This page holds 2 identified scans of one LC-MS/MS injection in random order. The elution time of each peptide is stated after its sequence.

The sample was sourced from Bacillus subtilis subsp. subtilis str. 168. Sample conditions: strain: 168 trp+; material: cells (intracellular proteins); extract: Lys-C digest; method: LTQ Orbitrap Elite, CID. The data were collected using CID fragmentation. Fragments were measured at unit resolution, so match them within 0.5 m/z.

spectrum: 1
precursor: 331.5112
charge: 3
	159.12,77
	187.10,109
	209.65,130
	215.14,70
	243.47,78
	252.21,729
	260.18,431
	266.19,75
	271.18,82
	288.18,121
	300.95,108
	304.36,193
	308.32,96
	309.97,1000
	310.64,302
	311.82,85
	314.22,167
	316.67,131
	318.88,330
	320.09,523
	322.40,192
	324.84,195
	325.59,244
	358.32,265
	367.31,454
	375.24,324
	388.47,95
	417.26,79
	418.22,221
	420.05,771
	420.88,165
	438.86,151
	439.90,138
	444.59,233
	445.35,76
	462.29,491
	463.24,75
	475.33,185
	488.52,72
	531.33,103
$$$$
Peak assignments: y2 +LK 260.18 | y3 +D 375.24 | y4 +S 462.29 | y5²⁺ +I 288.18 | b2 +NR 271.18 | b3 +M[+15.9949] 418.22 | b3²⁺ 209.65 | b4 +I 531.33 | b4²⁺ 266.19 | b5²⁺ +S 309.97 | b6²⁺ +D 367.31 | b6-H2O²⁺ or y3-NH3 358.32 | precursor-H2O³⁺ 325.59 | y4 M+1 463.24
First choice: NRM[+15.9949]ISDLK
Estimated probability: 0.99
Alternative assignments: -
tR = 9.8 min

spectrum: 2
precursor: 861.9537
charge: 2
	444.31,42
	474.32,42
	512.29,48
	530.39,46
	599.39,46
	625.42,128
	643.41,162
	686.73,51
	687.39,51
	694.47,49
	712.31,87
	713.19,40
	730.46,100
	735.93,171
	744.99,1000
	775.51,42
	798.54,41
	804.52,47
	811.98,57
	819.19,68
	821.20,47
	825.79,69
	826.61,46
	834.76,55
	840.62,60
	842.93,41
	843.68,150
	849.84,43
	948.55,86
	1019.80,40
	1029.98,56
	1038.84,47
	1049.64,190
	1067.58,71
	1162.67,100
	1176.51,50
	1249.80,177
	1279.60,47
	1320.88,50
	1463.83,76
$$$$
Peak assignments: y4 444.31 | y8 948.55 | y9 +T 1049.64 | y10 +L 1162.67 | y11 +S 1249.80 | y11²⁺ 625.42 | y12 +A 1320.88 | y14²⁺ +PA 744.99 | b5 474.32 | b8 +SLT 775.51 | b12 1279.60 | b14 +AI 1463.83 | y14-H2O²⁺ 735.93
First choice: YAPAASLTEM[+15.9949]VEAILK
Estimated probability: 0.99
Alternative assignments: -
tR = 55.8 min